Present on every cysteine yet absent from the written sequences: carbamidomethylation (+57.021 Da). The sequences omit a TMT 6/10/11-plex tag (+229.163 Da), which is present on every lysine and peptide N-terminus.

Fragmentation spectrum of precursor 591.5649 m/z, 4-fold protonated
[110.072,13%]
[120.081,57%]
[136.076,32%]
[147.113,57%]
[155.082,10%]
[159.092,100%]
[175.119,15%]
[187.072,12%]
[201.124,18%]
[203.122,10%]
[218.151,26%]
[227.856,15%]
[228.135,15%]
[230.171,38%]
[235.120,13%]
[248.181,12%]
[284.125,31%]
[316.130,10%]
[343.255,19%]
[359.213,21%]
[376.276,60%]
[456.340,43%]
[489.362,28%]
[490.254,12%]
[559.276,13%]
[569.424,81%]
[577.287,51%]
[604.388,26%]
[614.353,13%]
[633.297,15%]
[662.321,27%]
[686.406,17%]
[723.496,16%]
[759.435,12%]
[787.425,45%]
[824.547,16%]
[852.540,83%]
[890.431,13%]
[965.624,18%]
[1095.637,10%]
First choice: EMSPLWEMVQEGIDLK
Confidence: very likely
Formula: C100[13C]8H173N21[15N]2O31S2 | Monoisotopic mass: 2362.2318 Da | Precursor mass error: -0.6 ppm | Observed mass: 2362.230 Da | Residues the ladder does not order: P4-L5, W6-I13
Fragment assignments: y_1 (376.276), y_2 (489.362), y_3 (604.388), b_1 (359.213), b_2 (490.254), b_3 (577.287), b_5 (787.425), b_3-H2O (559.276), a_5 (759.435), immonium W (159.092), cleaved tag (230.171)

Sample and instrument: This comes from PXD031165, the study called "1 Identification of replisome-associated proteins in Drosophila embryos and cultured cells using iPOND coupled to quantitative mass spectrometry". Species: Drosophila melanogaster. The sample: extract: iPOND streptavidin pull-down of EdU-labelled nascent chromatin; multiplexed conditions: EdU pulse and thymidine chase replicates. Digestion was done with trypsin. Tandem mass spectra were obtained by HCD.